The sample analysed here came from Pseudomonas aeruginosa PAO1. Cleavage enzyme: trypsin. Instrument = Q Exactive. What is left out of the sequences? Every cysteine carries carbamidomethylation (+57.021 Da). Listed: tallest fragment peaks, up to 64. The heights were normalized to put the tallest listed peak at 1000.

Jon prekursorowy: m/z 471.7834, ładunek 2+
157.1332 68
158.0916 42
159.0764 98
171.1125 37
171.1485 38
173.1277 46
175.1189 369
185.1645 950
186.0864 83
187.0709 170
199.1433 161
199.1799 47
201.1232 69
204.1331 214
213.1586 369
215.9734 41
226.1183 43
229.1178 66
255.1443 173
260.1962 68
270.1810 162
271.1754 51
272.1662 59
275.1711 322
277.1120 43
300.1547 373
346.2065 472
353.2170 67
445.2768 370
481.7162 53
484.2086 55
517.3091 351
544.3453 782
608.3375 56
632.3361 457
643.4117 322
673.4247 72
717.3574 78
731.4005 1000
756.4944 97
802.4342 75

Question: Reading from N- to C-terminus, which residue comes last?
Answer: Lysine (K).

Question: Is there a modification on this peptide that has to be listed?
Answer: No, none to report.

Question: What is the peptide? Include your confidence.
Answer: ADLVVVAAGK [near certain, 99%]

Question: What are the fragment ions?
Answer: 159.0764 a2; 187.0709 b2; 204.1331 y2; 270.1810 internal VVA; 275.1711 y3; 300.1547 b3; 346.2065 y4; 445.2768 y5; 544.3453 y6; 643.4117 y7; 756.4944 y8

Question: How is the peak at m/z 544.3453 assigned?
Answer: m/z 544.3453 corresponds to y6, i.e. the last 6 residues (VVAAGK), charge 1+.

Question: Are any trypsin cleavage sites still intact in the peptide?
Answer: The peptide contains none.